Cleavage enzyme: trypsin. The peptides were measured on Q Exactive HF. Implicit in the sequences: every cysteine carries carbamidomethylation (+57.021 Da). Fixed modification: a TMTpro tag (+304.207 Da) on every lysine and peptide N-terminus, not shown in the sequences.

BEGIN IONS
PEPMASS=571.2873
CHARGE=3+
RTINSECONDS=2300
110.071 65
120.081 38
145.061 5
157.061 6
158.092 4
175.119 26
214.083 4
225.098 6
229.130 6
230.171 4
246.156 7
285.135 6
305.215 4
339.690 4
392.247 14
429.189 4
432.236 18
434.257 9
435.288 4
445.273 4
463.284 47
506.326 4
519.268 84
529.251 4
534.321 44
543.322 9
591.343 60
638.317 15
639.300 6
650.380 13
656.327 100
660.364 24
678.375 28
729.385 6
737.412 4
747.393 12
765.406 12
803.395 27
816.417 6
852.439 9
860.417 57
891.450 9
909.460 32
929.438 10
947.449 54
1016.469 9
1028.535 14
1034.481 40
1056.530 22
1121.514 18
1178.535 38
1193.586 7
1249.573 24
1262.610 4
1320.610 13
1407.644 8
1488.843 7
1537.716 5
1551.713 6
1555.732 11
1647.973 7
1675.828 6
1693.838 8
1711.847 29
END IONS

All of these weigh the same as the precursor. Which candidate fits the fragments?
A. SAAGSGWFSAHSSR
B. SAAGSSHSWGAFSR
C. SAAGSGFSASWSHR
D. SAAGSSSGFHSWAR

D - SAAGSSSGFHSWAR. In terms of matched b and y ions, the counts are 12 for A, 14 for B, 12 for C and 23 for D.

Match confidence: 99%
Identified fragments: 110.071 immonium H, 120.081 immonium F, 145.061 int GS, 158.092 y(1)-NH3, 175.119 y(1), 225.098 int HS, 229.130 y(2)-NH3, 246.156 y(2), 285.135 int FH, 305.215 whole tag, 392.247 b(1), 429.189 int SGFH, 432.236 y(3), 435.288 a(2), 445.273 b(2)-H2O, 463.284 b(2), 506.326 a(3), 519.268 y(4), 534.321 b(3), 591.343 b(4), 638.317 y(5)-H2O, 639.300 y(5)-NH3, 650.380 a(5), 656.327 y(5), 660.364 b(5)-H2O, 678.375 b(5), 737.412 a(6), 747.393 b(6)-H2O, 765.406 b(6), 803.395 y(6), 852.439 b(7), 860.417 y(7), 891.450 b(8)-H2O, 909.460 b(8), 929.438 y(8)-H2O, 947.449 y(8), 1016.469 y(9)-H2O, 1028.535 a(9), 1034.481 y(9), 1056.530 b(9), 1121.514 y(10), 1178.535 y(11), 1193.586 b(10), 1249.573 y(12), 1262.610 b(11)-H2O, 1320.610 y(13), 1711.847 precursor